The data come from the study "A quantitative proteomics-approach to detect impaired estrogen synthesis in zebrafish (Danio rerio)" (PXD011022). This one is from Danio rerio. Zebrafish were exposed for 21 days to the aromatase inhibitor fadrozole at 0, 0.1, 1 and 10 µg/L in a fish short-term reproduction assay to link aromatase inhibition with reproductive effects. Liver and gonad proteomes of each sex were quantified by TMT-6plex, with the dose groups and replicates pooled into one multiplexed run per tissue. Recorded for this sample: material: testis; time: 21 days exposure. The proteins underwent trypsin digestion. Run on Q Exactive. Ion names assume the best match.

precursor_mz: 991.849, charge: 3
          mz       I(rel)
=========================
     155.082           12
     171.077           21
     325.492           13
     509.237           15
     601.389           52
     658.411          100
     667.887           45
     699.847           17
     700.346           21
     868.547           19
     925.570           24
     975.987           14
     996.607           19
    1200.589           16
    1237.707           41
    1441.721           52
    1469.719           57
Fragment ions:
155.08	int GP
171.08	int P[+15.9949]G
509.24	int P[+15.9949]GPP[+15.9949]GA
601.39	y4
658.41	y5
667.89	y13++
699.85	b13++
700.35	b13++ isotope
868.55	y7
925.57	y8
996.61	y9
1237.71	y12
1441.72	a14
1469.72	b14
Assignment: [+229.1629]-GDRGETGPSGTPGAP[+15.9949]GPP[+15.9949]GAAGPIGPAGK[+229.1629] (confidence 35%)